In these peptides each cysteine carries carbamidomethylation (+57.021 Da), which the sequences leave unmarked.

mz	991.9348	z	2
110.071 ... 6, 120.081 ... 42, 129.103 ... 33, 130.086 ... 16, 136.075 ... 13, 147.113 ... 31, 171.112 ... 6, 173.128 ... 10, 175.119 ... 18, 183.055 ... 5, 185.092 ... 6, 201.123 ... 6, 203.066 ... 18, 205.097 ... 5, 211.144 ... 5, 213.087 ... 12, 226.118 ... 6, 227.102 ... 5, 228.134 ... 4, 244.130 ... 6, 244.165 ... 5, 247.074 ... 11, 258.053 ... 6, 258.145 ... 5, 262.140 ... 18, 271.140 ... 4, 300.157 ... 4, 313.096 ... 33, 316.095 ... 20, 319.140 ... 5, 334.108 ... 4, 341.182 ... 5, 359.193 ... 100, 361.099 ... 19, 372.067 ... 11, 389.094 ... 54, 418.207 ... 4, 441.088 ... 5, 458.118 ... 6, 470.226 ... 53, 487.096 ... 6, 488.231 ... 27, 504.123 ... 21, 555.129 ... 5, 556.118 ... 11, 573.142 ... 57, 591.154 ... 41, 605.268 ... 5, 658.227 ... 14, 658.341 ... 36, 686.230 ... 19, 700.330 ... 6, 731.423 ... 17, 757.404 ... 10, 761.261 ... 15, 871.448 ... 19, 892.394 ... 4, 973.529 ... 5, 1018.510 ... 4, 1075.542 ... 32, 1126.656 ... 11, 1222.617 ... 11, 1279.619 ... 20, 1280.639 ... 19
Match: CN(-nh3)MDSLGFGFNVGIEPDK
Est. probability: 0.75
Fragment annotation: 120.08 F immonium; 129.10 y1-H2O; 130.09 y1-NH3; 147.11 y1; 171.11 internal LG; 173.13 internal SL-CO; 185.09 internal PD-CO; 201.12 internal SL; 203.07 internal DS; 205.10 internal GF; 213.09 internal PD; 227.10 internal EP; 244.13 y2-H2O; 247.07 internal MD; 258.05 b2; 258.15 internal SLG; 262.14 y2; 271.14 internal NVG; 300.16 internal GIE; 316.10 internal MDS-H2O; 319.14 internal GFN; 334.11 internal MDS; 341.18 y3-H2O; 359.19 y3; 361.10 a3; 372.07 b3-NH3; 389.09 b3; 418.21 internal GFNV; 470.23 y4-H2O; 487.10 b4-NH3; 488.23 y4; 504.12 b4; 573.14 b5-H2O; 591.15 b5; 658.34 y6; 686.23 b6-H2O; 757.40 y7; 761.26 b7; 871.45 y8; 1018.51 y9; 1075.54 y10; 1222.62 y11; 1279.62 y12

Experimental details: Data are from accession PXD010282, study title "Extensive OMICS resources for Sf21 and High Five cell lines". The study covers Spodoptera frugiperda and Trichoplusia ni. Sample conditions: strain: Sf21; material: cells; extract: tryptic peptides, high pH reversed-phase prefractionated; method: MaxQuant Andromeda peak list, HCD FTMS. Proteins were subjected to digestion with trypsin. Charge deconvolution was applied to those fragments whose charge was readable.